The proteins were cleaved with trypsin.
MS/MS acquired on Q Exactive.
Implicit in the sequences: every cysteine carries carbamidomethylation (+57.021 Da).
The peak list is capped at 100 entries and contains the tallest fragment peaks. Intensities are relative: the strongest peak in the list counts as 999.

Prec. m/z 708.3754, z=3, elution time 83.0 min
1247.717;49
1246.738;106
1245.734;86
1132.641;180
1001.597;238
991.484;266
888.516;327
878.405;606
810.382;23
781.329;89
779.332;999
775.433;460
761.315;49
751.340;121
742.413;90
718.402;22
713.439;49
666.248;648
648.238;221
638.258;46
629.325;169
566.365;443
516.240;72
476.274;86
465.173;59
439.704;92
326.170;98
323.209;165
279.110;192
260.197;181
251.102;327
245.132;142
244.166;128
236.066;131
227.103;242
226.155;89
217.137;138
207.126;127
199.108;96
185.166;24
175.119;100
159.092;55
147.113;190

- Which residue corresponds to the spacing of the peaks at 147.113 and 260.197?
  The gap is 113.084, which matches leucine or isoleucine (L/I), residue mass 113.084.

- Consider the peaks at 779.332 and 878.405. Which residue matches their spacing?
  The separation is 99.073, consistent with valine (V) at residue mass 99.068.

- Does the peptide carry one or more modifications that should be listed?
  Yes; an acetaldehyde adduct on the N-terminus.

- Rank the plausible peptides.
  [+26.0157]-DHADSNIVIMLIGNKTDLK
Conf.: very likely, 90%
Alternative assignments: none

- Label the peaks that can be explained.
  779.332 -> b(7), 666.248 -> b(6), 878.405 -> b(8), 775.433 -> y(7), 888.516 -> y(8), 991.484 -> b(9), 1001.597 -> y(9), 648.238 -> b(6)-H2O, 279.110 -> b(2), 147.113 -> y(1), 260.197 -> y(2), 1132.641 -> y(10), 245.132 -> internal-IM, 217.137 -> internal-IM-CO, 751.340 -> a(7), 1246.738 -> y(11) isotope, 439.704 -> b(8)++, 476.274 -> y(4), 1245.734 -> y(11), 465.173 -> b(4), 761.315 -> b(7)-H2O, 638.258 -> a(6)

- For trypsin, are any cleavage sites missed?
  1 in total, after K15.